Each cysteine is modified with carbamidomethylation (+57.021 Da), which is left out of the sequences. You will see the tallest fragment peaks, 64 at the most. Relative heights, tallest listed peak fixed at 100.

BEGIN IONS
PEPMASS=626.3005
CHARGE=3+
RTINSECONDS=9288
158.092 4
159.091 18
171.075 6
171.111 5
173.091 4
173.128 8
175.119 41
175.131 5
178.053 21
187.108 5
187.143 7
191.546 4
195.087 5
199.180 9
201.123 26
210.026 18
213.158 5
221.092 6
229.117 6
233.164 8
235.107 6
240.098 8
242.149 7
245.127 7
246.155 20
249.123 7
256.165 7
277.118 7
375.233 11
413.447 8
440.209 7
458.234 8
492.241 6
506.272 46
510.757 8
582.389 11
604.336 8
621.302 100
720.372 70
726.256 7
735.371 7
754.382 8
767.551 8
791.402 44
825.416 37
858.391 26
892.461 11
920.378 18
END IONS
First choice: YGIKEYACTAVDMISR (secure, 99%)
Modifications: only the fixed ones
Formula: C81H129N21O26S2
Monoisotopic mass: 1875.8859 Da
Error: -3.3 ppm
Explained intensity: 59%
Bond coverage: 10 of 15
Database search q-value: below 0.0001
Protein match: Glycerol-3-phosphate dehydrogenase, mitochondrial (Gpd2, Q64521)
Protein positions: 539-554
Organism: Mus musculus
Stretches of unproven order: Y1-G2, I3-Y6, I14-S15
What each peak is:
158.092 y1-NH3
171.111 int GI
173.091 int TA
173.128 int IS-CO
175.119 y1
201.123 int IS
221.092 b2
235.107 int YA
245.127 y2-NH3
375.233 y3
506.272 y4
621.302 y5
720.372 y6
754.382 b6
791.402 y7
825.416 b7
892.461 y8

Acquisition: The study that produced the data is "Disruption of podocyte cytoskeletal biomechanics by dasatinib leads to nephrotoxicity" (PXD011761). This sample is of Mus musculus origin. Experimental condition: strain: conditionally immortalized mouse podocyte line; material: differentiated podocytes (cultured cells); treatment: dasatinib; dose: 2 µM; time: 1 h treatment; extract: phosphotyrosine immunoprecipitation, in-gel trypsin digest. Digestion protease: trypsin. Spectrometer: Q Exactive.